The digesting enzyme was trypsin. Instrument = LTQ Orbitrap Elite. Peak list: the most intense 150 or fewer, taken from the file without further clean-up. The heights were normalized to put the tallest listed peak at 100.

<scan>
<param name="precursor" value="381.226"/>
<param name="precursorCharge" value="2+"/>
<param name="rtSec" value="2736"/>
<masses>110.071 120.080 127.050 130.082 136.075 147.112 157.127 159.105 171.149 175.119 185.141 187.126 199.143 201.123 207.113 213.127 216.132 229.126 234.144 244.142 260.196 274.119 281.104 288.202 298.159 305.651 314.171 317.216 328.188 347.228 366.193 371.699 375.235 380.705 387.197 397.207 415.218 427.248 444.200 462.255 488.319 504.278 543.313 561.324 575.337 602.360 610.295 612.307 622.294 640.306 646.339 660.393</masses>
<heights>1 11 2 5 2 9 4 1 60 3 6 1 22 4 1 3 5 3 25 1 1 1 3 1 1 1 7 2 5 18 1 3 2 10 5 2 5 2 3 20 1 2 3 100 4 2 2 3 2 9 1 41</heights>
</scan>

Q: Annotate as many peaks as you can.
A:
y1 +K: 147.112
y2 +S: 234.144
y3 +L: 347.228
y4 +D: 462.255
y5 +V: 561.324
y6 +V: 660.393
b2 +TV: 201.123
b4 +VD: 415.218
y2-H2O: 216.132
y5-H2O: 543.313
b4-H2O: 397.207
int(VV-CO): 171.149
int(VV): 199.143
int(VVD): 314.171
int(VDL): 328.188

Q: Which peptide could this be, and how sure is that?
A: TVVDLSK (confidence 0.95)

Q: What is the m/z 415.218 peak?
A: The ion at m/z 415.218 is b4, corresponding to the first 4 residues (TVVD), charge 1+.

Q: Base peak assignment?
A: The ion y5 gives the peak at m/z 561.324; it corresponds to the last 5 residues (VDLSK), charge 1+.